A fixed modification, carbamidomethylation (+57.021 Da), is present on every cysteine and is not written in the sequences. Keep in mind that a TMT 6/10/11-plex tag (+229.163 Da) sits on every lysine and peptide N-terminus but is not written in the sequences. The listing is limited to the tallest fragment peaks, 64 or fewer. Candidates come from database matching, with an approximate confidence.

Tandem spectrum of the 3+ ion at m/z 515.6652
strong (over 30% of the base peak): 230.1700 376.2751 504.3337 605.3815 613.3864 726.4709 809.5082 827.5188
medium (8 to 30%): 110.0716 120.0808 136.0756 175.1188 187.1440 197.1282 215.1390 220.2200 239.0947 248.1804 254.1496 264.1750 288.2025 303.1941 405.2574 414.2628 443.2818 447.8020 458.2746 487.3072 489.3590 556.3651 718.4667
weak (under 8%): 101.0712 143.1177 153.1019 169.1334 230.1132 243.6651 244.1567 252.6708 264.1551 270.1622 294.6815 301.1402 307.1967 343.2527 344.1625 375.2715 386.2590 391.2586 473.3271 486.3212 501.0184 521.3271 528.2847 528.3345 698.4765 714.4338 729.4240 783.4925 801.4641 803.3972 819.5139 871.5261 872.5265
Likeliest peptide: GVGLGLTITQK (prob. 99%)
Mods: only the fixed ones | Calculated mass: 1543.9703 Da | Explained intensity: 67% | Bond coverage: 9 of 10 | Residues the ladder does not order: G1-V2
Fragment matches:
m/z 376.2751: y1
m/z 504.3337: y2
m/z 252.6708: y2 2+
m/z 605.3815: y3
m/z 303.1941: y3 2+
m/z 718.4667: y4
m/z 819.5139: y5
m/z 386.2590: b2
m/z 443.2818: b3
m/z 556.3651: b4
m/z 613.3864: b5
m/z 726.4709: b6
m/z 827.5188: b7
m/z 486.3212: y2-H2O
m/z 487.3072: y2-NH3
m/z 244.1567: y2-NH3 2+
m/z 294.6815: y3-NH3 2+
m/z 809.5082: b7-H2O
m/z 698.4765: a6
m/z 187.1440: int(LT-CO)
m/z 197.1282: int(LT-H2O)
m/z 215.1390: int(LT)
m/z 230.1132: int(TQ)
m/z 101.0712: immonium Q
m/z 230.1700: intact tag

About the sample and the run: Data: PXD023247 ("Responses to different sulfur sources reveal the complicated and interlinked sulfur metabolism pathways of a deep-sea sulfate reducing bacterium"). The material is from Oceanidesulfovibrio marinus. Sample details: run type: fraction series; strain: CS1; material: cells. The digestion used trypsin. The measurements used Q Exactive Plus as the mass spectrometer and HCD for fragmentation.